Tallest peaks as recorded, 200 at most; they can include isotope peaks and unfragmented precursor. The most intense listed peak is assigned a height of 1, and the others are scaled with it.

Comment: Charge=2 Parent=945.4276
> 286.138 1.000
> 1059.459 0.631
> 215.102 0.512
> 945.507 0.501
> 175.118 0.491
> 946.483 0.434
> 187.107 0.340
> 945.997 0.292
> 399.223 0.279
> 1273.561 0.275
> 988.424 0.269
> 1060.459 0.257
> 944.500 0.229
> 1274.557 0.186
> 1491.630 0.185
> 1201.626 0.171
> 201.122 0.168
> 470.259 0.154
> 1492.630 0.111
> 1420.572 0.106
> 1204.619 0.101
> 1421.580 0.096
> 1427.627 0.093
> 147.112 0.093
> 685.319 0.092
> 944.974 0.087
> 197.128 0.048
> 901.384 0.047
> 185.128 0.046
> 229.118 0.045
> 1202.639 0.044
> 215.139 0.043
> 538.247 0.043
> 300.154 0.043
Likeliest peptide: DVALAM(ox)DVASSEFFDEK [0.99]
Mods: oxidation on M6 | Elemental formula: C82H124N18O31S | Calculated mass: 1888.8401 Da | Intensity explained: 64% | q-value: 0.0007 | Neutral mass: 1888.841 Da | Stretches of unproven order: D1-V2, D7-V8, S11-E12, F14-E16
Annotation: 147.112: y1, 185.128: int AL, 187.107: a2, 215.102: b2, 286.138: b3, 399.223: b4, 470.259: b5, 538.247: y4, 685.319: y5, 901.384: y7, 988.424: y8, 1059.459: y9, 1060.459: y9 isotope, 1273.561: y11, 1274.557: y11 isotope, 1420.572: y12, 1421.580: y12 isotope, 1427.627: y13-CH4SO, 1491.630: y13, 1492.630: y13 isotope

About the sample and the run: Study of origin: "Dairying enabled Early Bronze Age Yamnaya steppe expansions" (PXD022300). Sample conditions: organism: Homo sapiens; material: dental calculus (ancient). For digestion, trypsin was used. The mass spectrometer used for acquisition was Q Exactive HF.